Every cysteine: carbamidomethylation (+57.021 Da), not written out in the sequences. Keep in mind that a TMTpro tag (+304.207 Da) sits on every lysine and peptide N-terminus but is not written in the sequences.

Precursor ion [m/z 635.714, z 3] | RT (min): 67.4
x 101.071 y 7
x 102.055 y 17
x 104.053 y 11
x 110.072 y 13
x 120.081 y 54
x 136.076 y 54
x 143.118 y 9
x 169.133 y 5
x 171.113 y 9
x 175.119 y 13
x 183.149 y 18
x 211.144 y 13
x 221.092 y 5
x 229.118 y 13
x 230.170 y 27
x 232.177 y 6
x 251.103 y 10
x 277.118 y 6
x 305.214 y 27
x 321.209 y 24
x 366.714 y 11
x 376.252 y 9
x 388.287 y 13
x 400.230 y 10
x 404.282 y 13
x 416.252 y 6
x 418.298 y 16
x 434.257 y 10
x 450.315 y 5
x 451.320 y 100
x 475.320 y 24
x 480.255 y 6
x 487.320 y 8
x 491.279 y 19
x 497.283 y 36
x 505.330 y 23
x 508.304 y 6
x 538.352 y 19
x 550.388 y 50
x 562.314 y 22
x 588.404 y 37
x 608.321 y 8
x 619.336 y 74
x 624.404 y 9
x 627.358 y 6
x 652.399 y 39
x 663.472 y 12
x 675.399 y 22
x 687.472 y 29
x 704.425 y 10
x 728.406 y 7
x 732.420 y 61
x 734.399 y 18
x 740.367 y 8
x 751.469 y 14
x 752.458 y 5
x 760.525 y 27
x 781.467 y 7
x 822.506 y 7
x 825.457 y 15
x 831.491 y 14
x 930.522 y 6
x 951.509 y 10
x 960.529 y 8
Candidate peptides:
#1 ADQIVEANPLVK (confident)
Elemental formula: C73[13C]14H147N17[15N]4O25 | Bond coverage: 10 of 11 | Protein: Glycylpeptide N-tetradecanoyltransferase 1 (NMT1, Q9LTR9) | Residues: 15-26 | Measured neutral mass: 1904.120 Da
Matched peaks:
x 101.071 y 7 assignment imm(Q)
x 102.055 y 17 assignment imm(E)
x 104.053 y 11 assignment n/a
x 110.072 y 13 assignment n/a
x 120.081 y 54 assignment n/a
x 136.076 y 54 assignment n/a
x 143.118 y 9 assignment n/a
x 169.133 y 5 assignment n/a
x 171.113 y 9 assignment n/a
x 175.119 y 13 assignment n/a
x 183.149 y 18 assignment n/a
x 211.144 y 13 assignment n/a
x 221.092 y 5 assignment n/a
x 229.118 y 13 assignment n/a
x 230.170 y 27 assignment n/a
x 232.177 y 6 assignment n/a
x 251.103 y 10 assignment n/a
x 277.118 y 6 assignment n/a
x 305.214 y 27 assignment intact tag
x 321.209 y 24 assignment n/a
x 366.714 y 11 assignment n/a
x 376.252 y 9 assignment b1
x 388.287 y 13 assignment n/a
x 400.230 y 10 assignment n/a
x 404.282 y 13 assignment n/a
x 416.252 y 6 assignment n/a
x 418.298 y 16 assignment n/a
x 434.257 y 10 assignment n/a
x 450.315 y 5 assignment n/a
x 451.320 y 100 assignment y1
x 475.320 y 24 assignment n/a
x 480.255 y 6 assignment n/a
x 487.320 y 8 assignment n/a
x 491.279 y 19 assignment b2
x 497.283 y 36 assignment n/a
x 505.330 y 23 assignment n/a
x 508.304 y 6 assignment n/a
x 538.352 y 19 assignment n/a
x 550.388 y 50 assignment y2
x 562.314 y 22 assignment n/a
x 588.404 y 37 assignment n/a
x 608.321 y 8 assignment n/a
x 619.336 y 74 assignment b3
x 624.404 y 9 assignment n/a
x 627.358 y 6 assignment n/a
x 652.399 y 39 assignment n/a
x 663.472 y 12 assignment y3
x 675.399 y 22 assignment n/a
x 687.472 y 29 assignment n/a
x 704.425 y 10 assignment a4
x 728.406 y 7 assignment n/a
x 732.420 y 61 assignment b4
x 734.399 y 18 assignment n/a
x 740.367 y 8 assignment n/a
x 751.469 y 14 assignment n/a
x 752.458 y 5 assignment n/a
x 760.525 y 27 assignment y4
x 781.467 y 7 assignment n/a
x 822.506 y 7 assignment n/a
x 825.457 y 15 assignment n/a
x 831.491 y 14 assignment b5
x 930.522 y 6 assignment n/a
x 951.509 y 10 assignment n/a
x 960.529 y 8 assignment b6

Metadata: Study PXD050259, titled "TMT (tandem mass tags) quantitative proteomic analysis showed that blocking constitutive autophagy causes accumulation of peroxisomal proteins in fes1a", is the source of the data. Species: Arabidopsis thaliana. Recorded for this sample: material: seedlings; medium: MS solid medium. The proteins underwent trypsin digestion. Fragmentation: HCD; instrument: Q Exactive HF.